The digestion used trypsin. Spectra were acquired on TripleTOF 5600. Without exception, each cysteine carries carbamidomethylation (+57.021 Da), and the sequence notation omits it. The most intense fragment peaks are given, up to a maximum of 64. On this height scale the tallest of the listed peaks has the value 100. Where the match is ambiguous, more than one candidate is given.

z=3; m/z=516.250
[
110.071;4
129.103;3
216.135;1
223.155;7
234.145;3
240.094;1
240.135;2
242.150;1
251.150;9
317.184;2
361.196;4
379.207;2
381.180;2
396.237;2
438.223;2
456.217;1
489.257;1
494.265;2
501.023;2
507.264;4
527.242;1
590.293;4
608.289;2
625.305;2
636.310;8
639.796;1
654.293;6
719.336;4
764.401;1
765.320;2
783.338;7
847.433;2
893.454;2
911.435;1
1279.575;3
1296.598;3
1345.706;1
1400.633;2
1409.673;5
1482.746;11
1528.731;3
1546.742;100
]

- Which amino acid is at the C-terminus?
  The residue is lysine (K).

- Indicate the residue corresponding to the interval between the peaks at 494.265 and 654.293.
  A difference of 160.028 is observed; it matches cysteine (C) with carbamidomethylation, residue mass 160.031.

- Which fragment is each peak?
  y2 +SK at 234.145 | y3 +M(+15.99) at 381.180 | y4 +L at 494.265 | y5 +C at 654.293 | y6 +E at 783.338 | y7 +K at 911.435 | y7 2+ at 456.217 | y10 +QQE at 1296.598 | y11 +L at 1409.673 | b2 +HL at 251.150 | b3 +Q at 379.207 | b4 +Q at 507.264 | b5 +E at 636.310 | b6 +K at 764.401 | b7 +E at 893.454 | b8 2+ +C at 527.242 | b11 +LM(+15.99)S at 1400.633 | y1-H2O at 129.103 | y2-H2O at 216.135 | y3-CH4SO at 317.184 | y5-CH4SO at 590.293 | y6-CH4SO at 719.336 | y6-H2O at 765.320 | y7-CH4SO at 847.433 | y10-NH3 at 1279.575 | y10-H2O 2+ at 639.796 | b3-H2O at 361.196 | b4-H2O at 489.257 | b7-H2O 2+ at 438.223 | a2 at 223.155 | p at 1546.742 | H immonium at 110.071

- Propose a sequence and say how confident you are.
  1. HLQQEKECLM(+15.99)SK (secure, 99%)

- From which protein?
  Outer dense fiber protein 2 (ODF2, A0A5G2QQD3), residues 194 to 205; it is shared, with other genes numbering 7.